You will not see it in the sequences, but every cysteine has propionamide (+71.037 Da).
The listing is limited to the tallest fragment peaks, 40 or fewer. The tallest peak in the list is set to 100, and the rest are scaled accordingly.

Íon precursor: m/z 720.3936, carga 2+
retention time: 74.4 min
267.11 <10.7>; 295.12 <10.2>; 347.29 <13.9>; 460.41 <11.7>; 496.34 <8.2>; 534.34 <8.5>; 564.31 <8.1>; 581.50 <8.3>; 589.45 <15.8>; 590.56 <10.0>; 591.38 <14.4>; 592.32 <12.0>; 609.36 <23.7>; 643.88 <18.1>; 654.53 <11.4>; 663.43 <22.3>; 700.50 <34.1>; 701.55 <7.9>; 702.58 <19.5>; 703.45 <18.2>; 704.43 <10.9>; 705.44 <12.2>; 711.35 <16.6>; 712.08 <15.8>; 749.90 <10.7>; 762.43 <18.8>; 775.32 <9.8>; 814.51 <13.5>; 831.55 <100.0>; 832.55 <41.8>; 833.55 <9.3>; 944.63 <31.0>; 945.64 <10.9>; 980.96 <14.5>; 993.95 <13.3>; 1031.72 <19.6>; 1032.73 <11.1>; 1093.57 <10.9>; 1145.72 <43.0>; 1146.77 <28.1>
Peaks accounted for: y3 at 347.29; y4 at 460.41; y5 at 589.45; y7 at 831.55; y8 at 944.63; y9 at 1031.72; y10 at 1145.72; b2 at 295.12; b4 at 496.34; b5 at 609.36; b9 at 1093.57; y6-H2O at 700.50; y7-NH3 at 814.51; b5-H2O at 591.38; b6-NH3 at 705.44; precursor-H2O++ at 711.35; y6-H2O iso1 at 701.55; y7 iso1 at 832.55; y8 iso1 at 945.64; y9 iso1 at 1032.73; y10 iso1 at 1146.77
ID: FFNSLIEELSLK
Match probability: 99%
Mods: none
Molecular formula: C68H106N14O20
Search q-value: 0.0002
Neutral mass: 1438.773 Da

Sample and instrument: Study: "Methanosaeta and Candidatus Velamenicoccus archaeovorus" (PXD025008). Conditions of this sample: run type: fraction series; organism: Methanosaeta and Candidatus Velamenicoccus archaeovorus (enrichment culture); material: cells; medium: methanogenic medium with limonene as carbon source; extract: 10 000 S pellet (10kS cells); fraction: gel slice 02. The proteins underwent trypsin digestion. Precursors were fragmented using CID; instrument: LTQ Orbitrap Velos. Expect fragment mass errors of up to 0.5 m/z.